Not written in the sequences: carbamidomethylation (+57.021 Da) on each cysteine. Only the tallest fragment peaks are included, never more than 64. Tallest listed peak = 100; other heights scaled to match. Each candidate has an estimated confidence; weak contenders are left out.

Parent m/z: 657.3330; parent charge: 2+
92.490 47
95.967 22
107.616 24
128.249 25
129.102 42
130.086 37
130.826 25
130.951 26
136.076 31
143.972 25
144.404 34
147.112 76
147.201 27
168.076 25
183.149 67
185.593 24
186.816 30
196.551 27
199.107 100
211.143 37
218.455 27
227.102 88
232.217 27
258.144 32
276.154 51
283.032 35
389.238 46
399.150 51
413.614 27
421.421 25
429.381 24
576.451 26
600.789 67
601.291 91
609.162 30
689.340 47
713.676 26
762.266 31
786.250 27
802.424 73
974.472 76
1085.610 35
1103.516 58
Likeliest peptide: LPEGDLGQDIEK
Match confidence: near certain
Calculated monoisotopic mass: 1312.6511 Da
Precursor error: +0.3 ppm
Intensity explained: 48%
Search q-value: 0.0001
Protein's organism: Sparus aurata
Neutral mass: 1312.651 Da
Fragment assignments: 129.102: y1-H2O, 130.086: y1-NH3, 147.112: y1, 183.149: a2, 211.143: b2, 258.144: y2-H2O, 276.154: y2, 389.238: y3, 399.150: PEGD internal, 600.789: y11++, 601.291: y11++ isotope, 689.340: y6, 802.424: y7, 974.472: y9, 1103.516: y10

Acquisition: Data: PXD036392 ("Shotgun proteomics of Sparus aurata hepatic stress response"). The sample was obtained from Sparus aurata. Sample details: material: liver; trial: overcrowding; time: 54 days. The digestion used trypsin. Note that the instrument was Q Exactive.